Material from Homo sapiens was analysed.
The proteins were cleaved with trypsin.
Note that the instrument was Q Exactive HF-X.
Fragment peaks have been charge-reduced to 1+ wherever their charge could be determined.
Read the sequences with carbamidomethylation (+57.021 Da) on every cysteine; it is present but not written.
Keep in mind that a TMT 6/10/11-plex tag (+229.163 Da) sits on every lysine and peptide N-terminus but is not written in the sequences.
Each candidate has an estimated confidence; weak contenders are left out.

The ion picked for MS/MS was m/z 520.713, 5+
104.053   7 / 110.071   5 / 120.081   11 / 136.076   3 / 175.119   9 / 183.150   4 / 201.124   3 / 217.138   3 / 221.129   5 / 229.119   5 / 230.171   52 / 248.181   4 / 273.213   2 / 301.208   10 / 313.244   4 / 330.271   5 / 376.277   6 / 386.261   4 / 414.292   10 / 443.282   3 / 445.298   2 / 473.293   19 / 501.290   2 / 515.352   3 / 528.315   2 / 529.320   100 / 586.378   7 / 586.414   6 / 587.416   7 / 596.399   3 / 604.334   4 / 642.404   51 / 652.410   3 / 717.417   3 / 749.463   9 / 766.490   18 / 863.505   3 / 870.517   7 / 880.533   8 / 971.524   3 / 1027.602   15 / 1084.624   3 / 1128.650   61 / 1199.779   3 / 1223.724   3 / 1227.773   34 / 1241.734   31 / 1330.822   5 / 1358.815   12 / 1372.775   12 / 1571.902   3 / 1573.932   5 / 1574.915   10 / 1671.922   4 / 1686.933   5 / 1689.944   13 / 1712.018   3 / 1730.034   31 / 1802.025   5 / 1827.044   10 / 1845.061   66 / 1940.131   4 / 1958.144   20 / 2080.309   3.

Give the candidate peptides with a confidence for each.
  ALDLLDKMLTFNPHKR, 0.99

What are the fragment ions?
529.32 [b3]; 1845.06 [y11]; 1128.65 [y7]; 230.17 [intact tag]; 642.40 [b4]; 1227.77 [b7]; 1241.73 [y8]; 1730.03 [y10]; 1958.14 [y12]; 473.29 [int(DK)]; 766.49 [y4]; 1027.60 [y6]; 1372.78 [y9]; 1358.82 [b8]; 120.08 [imm. F]; 301.21 [b1]; 414.29 [b2]; 1827.04 [y11-H2O]; 749.46 [y4-NH3]; 175.12 [y1]; 880.53 [y5]; 104.05 [imm. M]; 586.38 [int(LDK)]; 870.52 [b6]; 1330.82 [a8]; 110.07 [imm. H]; 229.12 [int(LD)]; 604.33 [int(DKM)]; 1940.13 [y12-H2O]; 1199.78 [a7]; 863.51 [y5-NH3]; 717.42 [int(LDKM)]; 1712.02 [y10-H2O]; 652.41 [y3-NH3]; 515.35 [y2-NH3]; 201.12 [int(LD-CO)]; 1223.72 [y8-H2O]; 1084.62 [y14-H2O 2+]; 445.30 [int(DK-CO)]; 273.21 [a1]

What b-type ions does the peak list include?
b1, b2, b3, b4, b6, b7 and b8.

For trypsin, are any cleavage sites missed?
It contains 2, located after K7 and K15.

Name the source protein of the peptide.
Mitogen-activated protein kinase 1 (MAPK1, P28482), residues 286 to 301.